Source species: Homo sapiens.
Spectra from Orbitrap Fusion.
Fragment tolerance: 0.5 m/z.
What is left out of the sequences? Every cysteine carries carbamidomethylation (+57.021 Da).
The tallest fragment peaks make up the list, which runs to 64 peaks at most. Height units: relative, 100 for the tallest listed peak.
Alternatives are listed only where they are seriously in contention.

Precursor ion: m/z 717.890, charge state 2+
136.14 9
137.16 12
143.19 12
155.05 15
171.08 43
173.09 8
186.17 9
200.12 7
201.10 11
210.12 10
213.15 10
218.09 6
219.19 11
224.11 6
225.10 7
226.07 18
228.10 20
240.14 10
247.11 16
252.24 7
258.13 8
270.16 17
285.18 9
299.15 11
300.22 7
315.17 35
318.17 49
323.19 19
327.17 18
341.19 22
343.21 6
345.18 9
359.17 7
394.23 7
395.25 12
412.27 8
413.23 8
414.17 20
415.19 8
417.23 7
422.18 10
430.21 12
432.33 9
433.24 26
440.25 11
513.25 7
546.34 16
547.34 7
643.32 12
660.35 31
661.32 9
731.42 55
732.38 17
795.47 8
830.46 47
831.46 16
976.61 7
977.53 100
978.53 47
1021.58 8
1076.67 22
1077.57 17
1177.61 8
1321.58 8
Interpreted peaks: 155.05 is y1 +K(+8) | 318.17 is y2 +Y | 433.24 is y3 +D | 546.34 is y4 +L | 660.35 is y5 +N | 731.42 is y6 +A | 830.46 is y7 +V | 977.53 is y8 +F | 1076.67 is y9 +V | 1177.61 is y10 +T | 1321.58 is y12 +GS | 171.08 is b2 +LG | 258.13 is b3 +S | 359.17 is b4 +T | 137.16 is y1-H2O | 643.32 is y5-NH3 | 240.14 is b3-H2O | 341.19 is b4-H2O | 440.25 is b5-H2O | 143.19 is a2 | 430.21 is a5 | 136.14 is immonium Y | 547.34 is y4 iso1 | 661.32 is y5 iso1 | 732.38 is y6 iso1 | 831.46 is y7 iso1 | 978.53 is y8 iso1 | 1077.57 is y9 iso1
Proposed peptides: {"LGSTVFVANLDYK(+8)": "99%"}
Modifications: a heavy SILAC label on K13
Formula: C60[13C]6H103N13[15N]2O20
Bond coverage: 12 of 12
Source protein: Heterogeneous nuclear ribonucleoprotein M (HNRNPM, P52272)
Organism: Homo sapiens